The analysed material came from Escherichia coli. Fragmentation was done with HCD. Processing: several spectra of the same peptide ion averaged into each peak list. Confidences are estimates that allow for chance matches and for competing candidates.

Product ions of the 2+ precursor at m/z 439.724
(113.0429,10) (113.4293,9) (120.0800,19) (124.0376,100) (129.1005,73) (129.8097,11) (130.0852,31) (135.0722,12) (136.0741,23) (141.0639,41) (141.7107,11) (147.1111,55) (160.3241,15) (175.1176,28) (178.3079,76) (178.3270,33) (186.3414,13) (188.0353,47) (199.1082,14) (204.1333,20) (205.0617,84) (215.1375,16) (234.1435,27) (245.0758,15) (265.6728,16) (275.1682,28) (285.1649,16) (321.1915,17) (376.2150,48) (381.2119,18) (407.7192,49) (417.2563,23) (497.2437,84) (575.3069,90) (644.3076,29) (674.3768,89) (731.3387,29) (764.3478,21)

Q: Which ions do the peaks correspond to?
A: 129.10 = y1-H2O | 130.09 = y1-NH3 | 141.06 = b2-CH4SO | 147.11 = y1 | 204.13 = y2 | 205.06 = b2 | 275.17 = y3 | 376.22 = y4 | 407.72 = parent-CH4SO^2+ | 575.31 = y6 | 674.38 = y7

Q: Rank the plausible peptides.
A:
#1 GM(+15.99)VAQTAGK (99%)

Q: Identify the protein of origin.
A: Fatty acid oxidation complex subunit alpha (fadB, P21177), residues 238 to 246.

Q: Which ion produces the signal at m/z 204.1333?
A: Assignment for m/z 204.1333: y2, i.e. the last 2 residues (GK), charge 1+.

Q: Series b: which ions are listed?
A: b2.